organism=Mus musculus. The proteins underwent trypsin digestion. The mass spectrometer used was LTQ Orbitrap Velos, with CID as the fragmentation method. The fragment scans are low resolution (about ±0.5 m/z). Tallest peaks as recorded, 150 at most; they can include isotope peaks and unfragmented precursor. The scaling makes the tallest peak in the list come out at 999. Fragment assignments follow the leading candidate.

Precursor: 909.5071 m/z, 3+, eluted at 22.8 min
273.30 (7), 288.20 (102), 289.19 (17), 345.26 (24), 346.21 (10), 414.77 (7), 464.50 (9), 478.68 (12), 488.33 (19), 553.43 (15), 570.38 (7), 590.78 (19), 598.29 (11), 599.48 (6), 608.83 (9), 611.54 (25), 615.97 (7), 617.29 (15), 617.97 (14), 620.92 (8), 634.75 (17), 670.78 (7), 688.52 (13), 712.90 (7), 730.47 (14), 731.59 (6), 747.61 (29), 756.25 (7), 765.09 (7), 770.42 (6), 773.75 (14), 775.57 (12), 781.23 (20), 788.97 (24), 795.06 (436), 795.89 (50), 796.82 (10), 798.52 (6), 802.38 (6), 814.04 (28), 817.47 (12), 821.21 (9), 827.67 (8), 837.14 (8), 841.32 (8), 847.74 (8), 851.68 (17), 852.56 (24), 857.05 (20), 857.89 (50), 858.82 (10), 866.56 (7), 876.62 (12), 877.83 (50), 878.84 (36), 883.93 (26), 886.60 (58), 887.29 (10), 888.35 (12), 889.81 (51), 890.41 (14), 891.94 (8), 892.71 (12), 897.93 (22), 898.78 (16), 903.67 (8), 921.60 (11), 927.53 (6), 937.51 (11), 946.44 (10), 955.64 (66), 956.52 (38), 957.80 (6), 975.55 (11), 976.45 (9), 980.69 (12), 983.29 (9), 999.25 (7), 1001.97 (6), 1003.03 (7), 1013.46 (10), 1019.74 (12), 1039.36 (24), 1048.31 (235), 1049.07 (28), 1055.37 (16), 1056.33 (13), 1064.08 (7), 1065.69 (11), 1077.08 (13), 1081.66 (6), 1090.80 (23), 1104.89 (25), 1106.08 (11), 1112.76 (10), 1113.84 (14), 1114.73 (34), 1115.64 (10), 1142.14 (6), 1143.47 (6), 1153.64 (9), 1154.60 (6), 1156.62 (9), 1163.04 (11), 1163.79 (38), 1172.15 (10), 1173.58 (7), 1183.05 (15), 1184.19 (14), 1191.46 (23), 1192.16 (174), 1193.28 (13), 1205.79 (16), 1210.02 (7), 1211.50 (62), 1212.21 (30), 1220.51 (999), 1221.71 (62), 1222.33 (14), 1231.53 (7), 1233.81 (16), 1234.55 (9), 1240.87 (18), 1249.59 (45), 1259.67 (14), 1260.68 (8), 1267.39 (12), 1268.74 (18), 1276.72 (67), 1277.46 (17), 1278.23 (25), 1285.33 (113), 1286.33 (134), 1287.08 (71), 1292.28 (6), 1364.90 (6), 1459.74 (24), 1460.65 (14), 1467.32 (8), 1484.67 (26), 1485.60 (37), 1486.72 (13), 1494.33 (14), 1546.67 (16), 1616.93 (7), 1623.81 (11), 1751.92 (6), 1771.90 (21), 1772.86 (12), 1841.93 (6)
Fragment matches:
m/z 288.20: y2 +LR
m/z 1459.74: y11
m/z 1771.90: y14 +PQS
m/z 886.60: y14 2+
m/z 1114.73: y16 2+ +VK(tmt)
m/z 795.06: y18 3+ +GP
m/z 345.26: b1 +(tmt)-D
m/z 955.64: b5
m/z 747.61: b10 2+
m/z 1090.80: b14 2+
m/z 1220.51: b17 2+ +GSD
m/z 1276.72: b18 2+ +L
m/z 1249.59: b8-H2O
m/z 956.52: b5 iso1
m/z 1460.65: y11 iso1
m/z 1772.86: y14 iso1
Putative peptide: (tmt)-DGPVK(tmt)PQSPEEEK(tmt)AGSDLR [0.99]
Mods: a TMT 6/10/11-plex tag on the N-terminus, a TMT 6/10/11-plex tag on K5 and a TMT 6/10/11-plex tag on K13
Calculated monoisotopic mass: 2725.4855 Da
Mass error: +5.1 ppm
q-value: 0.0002
Species: Mus musculus
Residues whose order the peaks leave open: G2-P3, V4-K5, P6-S8, P9-E10, E11-A14, G15-D17